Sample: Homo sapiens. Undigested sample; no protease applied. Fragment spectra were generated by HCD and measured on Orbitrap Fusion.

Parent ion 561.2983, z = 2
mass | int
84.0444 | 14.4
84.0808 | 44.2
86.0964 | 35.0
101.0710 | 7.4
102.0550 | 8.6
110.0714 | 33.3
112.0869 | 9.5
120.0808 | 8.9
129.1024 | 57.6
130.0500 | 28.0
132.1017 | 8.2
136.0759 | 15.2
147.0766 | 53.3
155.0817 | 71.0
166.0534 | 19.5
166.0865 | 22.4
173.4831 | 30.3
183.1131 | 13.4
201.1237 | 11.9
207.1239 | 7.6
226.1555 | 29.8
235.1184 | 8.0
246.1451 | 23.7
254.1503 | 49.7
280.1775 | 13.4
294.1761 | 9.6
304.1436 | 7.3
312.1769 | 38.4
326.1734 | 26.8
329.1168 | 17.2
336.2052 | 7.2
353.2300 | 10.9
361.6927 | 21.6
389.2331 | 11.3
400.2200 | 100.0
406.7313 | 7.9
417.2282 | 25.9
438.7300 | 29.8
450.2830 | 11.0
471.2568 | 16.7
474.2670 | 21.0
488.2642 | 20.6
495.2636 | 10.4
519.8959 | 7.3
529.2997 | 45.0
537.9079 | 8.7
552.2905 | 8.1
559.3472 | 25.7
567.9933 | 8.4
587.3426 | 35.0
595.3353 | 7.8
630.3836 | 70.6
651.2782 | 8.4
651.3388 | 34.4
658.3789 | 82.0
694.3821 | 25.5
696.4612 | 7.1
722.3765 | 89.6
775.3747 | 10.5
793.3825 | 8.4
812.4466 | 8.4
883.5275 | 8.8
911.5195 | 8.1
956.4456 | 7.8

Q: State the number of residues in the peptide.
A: Number of residues: 10.

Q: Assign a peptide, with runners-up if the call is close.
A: RM(ox)LPHAPGVQ - 99%

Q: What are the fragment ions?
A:
* 84.04 = Q-NH3 immonium
* 86.10 = L/I immonium
* 101.07 = Q immonium
* 110.07 = H immonium
* 112.09 = R-NH3 immonium
* 130.05 = y1-NH3
* 147.08 = y1
* 246.15 = y2
* 254.15 = internal PGV
* 304.14 = b2
* 326.17 = b5++
* 353.23 = b3-CH4SO
* 361.69 = b6++
* 389.23 = a3
* 400.22 = y4
* 417.23 = b3
* 438.73 = b8++
* 450.28 = b4-CH4SO
* 471.26 = y5
* 488.26 = b9++
* 529.30 = precursor-CH4SO++
* 552.29 = precursor-H2O++
* 587.34 = b5-CH4SO
* 651.34 = b5
* 658.38 = b6-CH4SO
* 694.38 = a6
* 722.38 = b6
* 911.52 = b9-CH4SO

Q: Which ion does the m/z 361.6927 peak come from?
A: Identity of m/z 361.6927: b6++ - the first 6 residues (RMLPHA), charge 2+.